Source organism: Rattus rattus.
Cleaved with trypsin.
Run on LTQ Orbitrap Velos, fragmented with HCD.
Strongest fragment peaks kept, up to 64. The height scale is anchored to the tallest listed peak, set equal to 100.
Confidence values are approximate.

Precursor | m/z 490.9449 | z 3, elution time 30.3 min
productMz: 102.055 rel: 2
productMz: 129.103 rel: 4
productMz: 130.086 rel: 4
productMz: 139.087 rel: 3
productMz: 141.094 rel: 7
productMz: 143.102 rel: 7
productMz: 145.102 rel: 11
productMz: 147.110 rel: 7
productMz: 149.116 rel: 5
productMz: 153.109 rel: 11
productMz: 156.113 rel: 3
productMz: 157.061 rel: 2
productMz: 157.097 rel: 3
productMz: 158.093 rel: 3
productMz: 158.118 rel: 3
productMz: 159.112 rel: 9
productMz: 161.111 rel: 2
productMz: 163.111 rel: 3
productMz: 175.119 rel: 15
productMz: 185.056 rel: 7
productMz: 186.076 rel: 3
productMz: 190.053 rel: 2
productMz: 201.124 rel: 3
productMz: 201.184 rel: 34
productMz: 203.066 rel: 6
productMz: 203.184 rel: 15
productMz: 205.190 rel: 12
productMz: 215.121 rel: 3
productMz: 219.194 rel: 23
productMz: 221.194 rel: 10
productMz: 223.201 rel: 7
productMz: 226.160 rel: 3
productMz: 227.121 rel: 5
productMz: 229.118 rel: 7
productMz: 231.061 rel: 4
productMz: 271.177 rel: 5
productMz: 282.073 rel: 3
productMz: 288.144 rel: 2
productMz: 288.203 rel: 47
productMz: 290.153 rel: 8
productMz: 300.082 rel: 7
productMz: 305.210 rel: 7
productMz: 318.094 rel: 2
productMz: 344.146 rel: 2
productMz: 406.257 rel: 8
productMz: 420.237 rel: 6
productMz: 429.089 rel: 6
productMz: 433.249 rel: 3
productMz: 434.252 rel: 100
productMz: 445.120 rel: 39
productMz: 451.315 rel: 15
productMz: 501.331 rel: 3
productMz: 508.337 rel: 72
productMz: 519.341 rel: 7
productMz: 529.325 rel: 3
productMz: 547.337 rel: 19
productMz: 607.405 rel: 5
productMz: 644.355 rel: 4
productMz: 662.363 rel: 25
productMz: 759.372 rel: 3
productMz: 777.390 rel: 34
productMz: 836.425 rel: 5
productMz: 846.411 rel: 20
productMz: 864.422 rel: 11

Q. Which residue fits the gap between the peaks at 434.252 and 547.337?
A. The difference is 113.085, which corresponds to leucine or isoleucine (L/I), residue mass 113.084.

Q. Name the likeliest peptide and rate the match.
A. [iTRAQ8plex]-EIDDSVGK[iTRAQ8plex]
Confidence: 99%

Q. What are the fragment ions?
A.
434.25 → b1
508.34 → y2
777.39 → b4
662.36 → b3
846.41 → b5-H2O
547.34 → b2
451.32 → y1
864.42 → b5
406.26 → a1
519.34 → a2
305.21 → whole tag
229.12 → internal ID
185.06 → internal DS-H2O
300.08 → internal DDS-H2O
203.07 → internal DS
836.43 → a5
607.41 → y3
231.06 → internal DD
129.10 → internal VG-CO
644.36 → b3-H2O
201.12 → internal ID-CO
226.16 → y1 2+
759.37 → b4-H2O
157.10 → internal VG
529.33 → b2-H2O
102.06 → imm E
318.09 → internal DDS
344.15 → internal IDD